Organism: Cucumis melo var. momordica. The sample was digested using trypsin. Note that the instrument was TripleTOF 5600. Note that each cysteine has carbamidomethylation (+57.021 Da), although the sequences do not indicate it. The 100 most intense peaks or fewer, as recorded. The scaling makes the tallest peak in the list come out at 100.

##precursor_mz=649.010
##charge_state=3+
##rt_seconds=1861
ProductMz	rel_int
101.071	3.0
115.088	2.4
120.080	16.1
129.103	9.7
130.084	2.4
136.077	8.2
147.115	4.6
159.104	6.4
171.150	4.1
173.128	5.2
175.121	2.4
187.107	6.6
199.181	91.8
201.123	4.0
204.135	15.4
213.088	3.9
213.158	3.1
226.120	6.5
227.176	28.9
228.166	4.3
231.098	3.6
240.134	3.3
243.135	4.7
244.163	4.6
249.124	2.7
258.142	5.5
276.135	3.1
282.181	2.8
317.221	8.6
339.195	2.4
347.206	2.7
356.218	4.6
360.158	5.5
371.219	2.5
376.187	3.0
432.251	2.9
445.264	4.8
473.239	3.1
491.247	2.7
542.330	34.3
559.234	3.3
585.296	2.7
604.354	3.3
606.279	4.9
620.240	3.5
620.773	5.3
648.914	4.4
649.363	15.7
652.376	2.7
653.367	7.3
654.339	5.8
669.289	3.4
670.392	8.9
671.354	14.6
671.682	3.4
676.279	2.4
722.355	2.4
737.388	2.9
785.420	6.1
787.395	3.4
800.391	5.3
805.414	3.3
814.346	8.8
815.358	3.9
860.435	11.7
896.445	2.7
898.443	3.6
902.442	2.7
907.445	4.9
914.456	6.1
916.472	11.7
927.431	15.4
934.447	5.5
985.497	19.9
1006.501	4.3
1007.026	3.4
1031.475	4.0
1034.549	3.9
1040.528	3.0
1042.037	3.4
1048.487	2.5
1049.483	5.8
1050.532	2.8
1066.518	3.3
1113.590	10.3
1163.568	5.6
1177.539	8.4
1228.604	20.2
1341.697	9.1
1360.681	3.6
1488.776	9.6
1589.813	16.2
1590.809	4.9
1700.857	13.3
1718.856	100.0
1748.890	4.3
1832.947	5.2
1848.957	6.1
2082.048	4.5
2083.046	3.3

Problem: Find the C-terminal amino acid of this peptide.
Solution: Lysine (K)

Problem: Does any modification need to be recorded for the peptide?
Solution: The answer is no.

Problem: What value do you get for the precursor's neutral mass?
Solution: Mass (neutral) 1944.008 Da, computed as (m/z − 1.00728) × 3.

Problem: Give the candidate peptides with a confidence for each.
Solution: LIETFLDKAEDQPQIGK, 0.90

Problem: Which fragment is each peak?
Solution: Imm-Q = 101.071, Imm-F = 120.080, y1-H2O = 129.103, y1-NH3 = 130.084, y1 = 147.115, y2-NH3 = 187.107, a2 = 199.181, y2 = 204.135, internal ET-H2O = 213.088, internal QP = 226.120, b2 = 227.176, internal ET = 231.098, internal IE = 243.135, internal TF = 249.124, y3 = 317.221, b3 = 356.218, internal FLD = 376.187, internal IETF = 491.247, y5 = 542.330, y6-NH3 = 653.367, y6 = 670.392, y12²⁺ = 671.354, y7 = 785.420, y8-H2O = 896.445, y8 = 914.456, y16²⁺ = 916.472, y9 = 985.497, y10 = 1113.590, y11 = 1228.604, y12 = 1341.697, y13 = 1488.776, y14 = 1589.813, y14 13C = 1590.809, y15-H2O = 1700.857, y15 = 1718.856

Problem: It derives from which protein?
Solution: Protein EXPORTIN 1A (E5676_scaffold401G00030, A0A5A7VJP4), residues 762 to 778.

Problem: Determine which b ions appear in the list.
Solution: b2 and b3.